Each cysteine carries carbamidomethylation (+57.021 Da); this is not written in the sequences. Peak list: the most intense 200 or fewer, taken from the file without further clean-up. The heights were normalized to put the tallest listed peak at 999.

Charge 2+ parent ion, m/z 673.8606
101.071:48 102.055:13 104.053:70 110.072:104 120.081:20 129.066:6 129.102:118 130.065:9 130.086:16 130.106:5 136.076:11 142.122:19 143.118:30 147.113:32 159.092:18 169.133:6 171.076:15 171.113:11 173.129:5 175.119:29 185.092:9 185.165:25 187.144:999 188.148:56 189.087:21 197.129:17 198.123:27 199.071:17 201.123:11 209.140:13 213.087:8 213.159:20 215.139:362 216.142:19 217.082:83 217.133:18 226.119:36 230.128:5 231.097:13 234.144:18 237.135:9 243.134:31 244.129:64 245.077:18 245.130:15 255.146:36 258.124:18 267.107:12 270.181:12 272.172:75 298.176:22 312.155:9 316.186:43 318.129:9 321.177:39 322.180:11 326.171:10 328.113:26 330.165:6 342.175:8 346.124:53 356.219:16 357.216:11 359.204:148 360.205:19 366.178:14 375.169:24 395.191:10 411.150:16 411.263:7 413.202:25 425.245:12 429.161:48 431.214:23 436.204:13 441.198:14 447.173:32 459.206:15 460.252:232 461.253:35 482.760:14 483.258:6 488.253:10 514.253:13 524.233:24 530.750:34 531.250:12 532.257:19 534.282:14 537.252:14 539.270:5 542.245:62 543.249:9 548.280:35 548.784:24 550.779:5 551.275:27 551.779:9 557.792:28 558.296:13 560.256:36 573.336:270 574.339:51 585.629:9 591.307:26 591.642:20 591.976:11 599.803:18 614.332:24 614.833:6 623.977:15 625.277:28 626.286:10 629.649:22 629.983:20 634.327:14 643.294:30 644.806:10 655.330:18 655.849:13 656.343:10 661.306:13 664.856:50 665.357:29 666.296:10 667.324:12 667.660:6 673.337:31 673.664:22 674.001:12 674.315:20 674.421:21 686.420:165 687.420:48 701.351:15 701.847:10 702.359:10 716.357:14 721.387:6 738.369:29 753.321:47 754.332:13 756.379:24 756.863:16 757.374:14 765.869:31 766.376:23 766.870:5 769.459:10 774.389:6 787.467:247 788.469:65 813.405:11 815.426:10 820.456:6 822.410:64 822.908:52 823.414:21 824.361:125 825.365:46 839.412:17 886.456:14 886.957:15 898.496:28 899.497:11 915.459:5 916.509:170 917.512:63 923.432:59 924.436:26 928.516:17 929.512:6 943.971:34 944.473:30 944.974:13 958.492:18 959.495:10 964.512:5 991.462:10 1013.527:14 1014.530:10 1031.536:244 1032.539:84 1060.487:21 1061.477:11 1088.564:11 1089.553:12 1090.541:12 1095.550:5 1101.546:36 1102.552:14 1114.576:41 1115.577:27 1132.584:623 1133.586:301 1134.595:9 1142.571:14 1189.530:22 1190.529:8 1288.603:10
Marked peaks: nothing assigned
Proposed peptide: unidentified
Neutral mass: 1345.707 Da

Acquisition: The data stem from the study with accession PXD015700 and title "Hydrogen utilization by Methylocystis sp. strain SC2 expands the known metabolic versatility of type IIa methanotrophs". In terms of species, the sample is from Methylocystis hydrogenophila. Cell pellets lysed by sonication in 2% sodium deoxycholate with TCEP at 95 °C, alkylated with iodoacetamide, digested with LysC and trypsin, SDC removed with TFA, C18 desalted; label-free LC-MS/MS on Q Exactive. Recorded for this sample: strain: SC2; material: cells. For digestion, trypsin was used. Instrument used: Q Exactive.